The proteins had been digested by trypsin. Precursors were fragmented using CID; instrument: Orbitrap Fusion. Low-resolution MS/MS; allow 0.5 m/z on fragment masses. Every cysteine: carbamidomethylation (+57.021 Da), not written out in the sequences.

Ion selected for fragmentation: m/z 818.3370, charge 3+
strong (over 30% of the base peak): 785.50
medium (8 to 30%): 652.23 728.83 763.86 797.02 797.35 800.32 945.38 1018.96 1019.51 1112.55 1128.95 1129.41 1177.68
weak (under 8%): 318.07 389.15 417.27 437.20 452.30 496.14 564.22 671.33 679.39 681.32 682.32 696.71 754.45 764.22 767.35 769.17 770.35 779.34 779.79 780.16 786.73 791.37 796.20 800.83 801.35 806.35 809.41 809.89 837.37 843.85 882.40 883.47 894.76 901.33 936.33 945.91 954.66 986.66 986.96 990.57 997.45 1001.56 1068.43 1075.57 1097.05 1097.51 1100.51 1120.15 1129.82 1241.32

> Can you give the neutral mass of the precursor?
That works out to 2451.989 Da: (m/z − 1.00728) × 3.

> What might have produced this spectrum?
VPGYFTDRM[Oxidation]EEDDDDAEFGTK
Certainty: secure
Other candidates: -

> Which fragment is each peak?
b4: 417.27
y4: 452.30
y6: 652.23
b11^2+: 671.33
b12^2+: 728.83
y7: 767.35
y20^3+: 785.50
y14^2+: 837.37
b14^2+: 843.85
y8: 882.40
y8 iso1: 883.47
y16^2+: 945.38
y9: 997.45
b17^2+: 1001.56
y17^2+: 1018.96
y18^2+: 1100.51
y10: 1112.55
y19^2+: 1128.95
y20^2+: 1177.68

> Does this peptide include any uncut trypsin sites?
Total missed: 1 (after R8).

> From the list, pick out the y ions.
y4, y6, y7, y8, y9, y10, y14, y16, y17, y18, y19 and y20.

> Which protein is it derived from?
K Homology domain-containing protein (AB1Y20_008701, A0AB34IT52), residues 185 to 205.